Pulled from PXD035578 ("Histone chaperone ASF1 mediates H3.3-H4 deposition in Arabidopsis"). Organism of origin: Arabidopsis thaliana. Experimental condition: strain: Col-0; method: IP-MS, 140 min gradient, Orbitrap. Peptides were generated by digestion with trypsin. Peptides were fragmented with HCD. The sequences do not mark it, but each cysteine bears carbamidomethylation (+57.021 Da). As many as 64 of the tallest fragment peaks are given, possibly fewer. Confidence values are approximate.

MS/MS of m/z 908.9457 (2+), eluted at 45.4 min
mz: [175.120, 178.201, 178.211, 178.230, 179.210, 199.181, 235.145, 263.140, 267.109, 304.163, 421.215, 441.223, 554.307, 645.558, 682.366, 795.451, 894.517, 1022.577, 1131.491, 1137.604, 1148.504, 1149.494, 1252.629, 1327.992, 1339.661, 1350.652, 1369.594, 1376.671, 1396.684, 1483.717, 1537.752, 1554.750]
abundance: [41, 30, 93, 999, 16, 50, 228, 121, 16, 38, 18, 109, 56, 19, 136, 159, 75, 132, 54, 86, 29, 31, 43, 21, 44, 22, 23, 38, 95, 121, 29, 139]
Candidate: YVASGSDDQVIQIHER
Est. probability: 99%
Not ruled out: none in contention
Chemical formula: C77H121N23O28
Mass error: +0.9 ppm
Explained intensity: 54%
Observed mass: 1815.877 Da
Stretches of unproven order: Y1-V2
Interpreted peaks: y1 (175.120), y2 (304.163), y3 (441.223), y4 (554.307), y5 (682.366), y6 (795.451), y7 (894.517), y8 (1022.577), y9 (1137.604), y10 (1252.629), y11 (1339.661), y12 (1396.684), y13 (1483.717), y14 (1554.750), b2 (263.140), b4 (421.215), b13 (1376.671), a2 (235.145), internal HE (267.109)